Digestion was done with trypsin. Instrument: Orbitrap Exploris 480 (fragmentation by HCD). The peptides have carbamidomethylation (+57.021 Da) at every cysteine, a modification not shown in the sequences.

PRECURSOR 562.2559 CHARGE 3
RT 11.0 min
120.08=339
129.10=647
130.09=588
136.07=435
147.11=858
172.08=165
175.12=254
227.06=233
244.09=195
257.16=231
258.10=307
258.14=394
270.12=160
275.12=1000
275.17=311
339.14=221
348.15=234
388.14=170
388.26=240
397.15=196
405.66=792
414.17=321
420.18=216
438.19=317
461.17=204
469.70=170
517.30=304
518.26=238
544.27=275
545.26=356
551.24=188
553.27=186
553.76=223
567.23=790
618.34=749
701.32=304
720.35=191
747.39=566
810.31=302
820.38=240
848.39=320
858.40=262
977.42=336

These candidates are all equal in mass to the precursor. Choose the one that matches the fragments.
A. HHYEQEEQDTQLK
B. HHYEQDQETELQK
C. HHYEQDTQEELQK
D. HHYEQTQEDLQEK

Option B, HHYEQDQETELQK.

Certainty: 99%
Peak identities:
b2	275.12
y1	147.11
b6++	405.66
b4	567.23
y5	618.34
y1-H2O	129.10
y1-NH3	130.09
y6	747.39
Imm-Y	136.07
y2-NH3	258.14
b3	438.19
y4	517.30
b6	810.31
y3	388.26
b5++	348.15
y2-H2O	257.16
b5-H2O++	339.14
b3-H2O	420.18
b7-NH3++	461.17
b6-NH3++	397.15
internal-QD	244.09